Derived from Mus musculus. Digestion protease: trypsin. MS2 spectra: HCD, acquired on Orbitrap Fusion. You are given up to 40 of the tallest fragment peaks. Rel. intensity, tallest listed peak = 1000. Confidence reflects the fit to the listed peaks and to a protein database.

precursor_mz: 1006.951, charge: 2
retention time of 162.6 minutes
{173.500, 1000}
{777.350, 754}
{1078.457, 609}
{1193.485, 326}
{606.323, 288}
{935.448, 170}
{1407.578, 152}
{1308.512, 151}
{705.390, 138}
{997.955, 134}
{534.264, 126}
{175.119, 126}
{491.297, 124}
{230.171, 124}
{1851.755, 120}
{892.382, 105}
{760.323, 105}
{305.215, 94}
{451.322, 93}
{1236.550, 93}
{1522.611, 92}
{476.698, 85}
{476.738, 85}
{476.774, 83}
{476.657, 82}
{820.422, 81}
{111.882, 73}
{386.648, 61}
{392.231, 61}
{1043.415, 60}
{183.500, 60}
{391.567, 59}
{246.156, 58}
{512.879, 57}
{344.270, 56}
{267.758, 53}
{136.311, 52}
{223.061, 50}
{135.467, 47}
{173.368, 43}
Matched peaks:
* 175.119 = y1
* 246.156 = y2
* 305.215 = intact tag
* 491.297 = b1
* 534.264 = y5
* 606.323 = b2
* 705.390 = b3
* 760.323 = y7-17
* 777.350 = y7
* 820.422 = b4
* 892.382 = y8
* 935.448 = b5
* 997.955 = precursor-18^2
* 1078.457 = y9
* 1193.485 = y10
* 1236.550 = b7
* 1308.512 = y11
* 1407.578 = y12
* 1522.611 = y13
Leading candidate: [TMTpro]-WDVDDWDNENSSAR, probability 0.99
Mods: a TMTpro tag on the N-terminus
Monoisotopic mass: 2011.8833 Da
Intensity explained: 61%
Bond coverage: 10 of 13
Observed mass: 2011.887 Da
Stretches of unproven order: N8-E9, N10-S12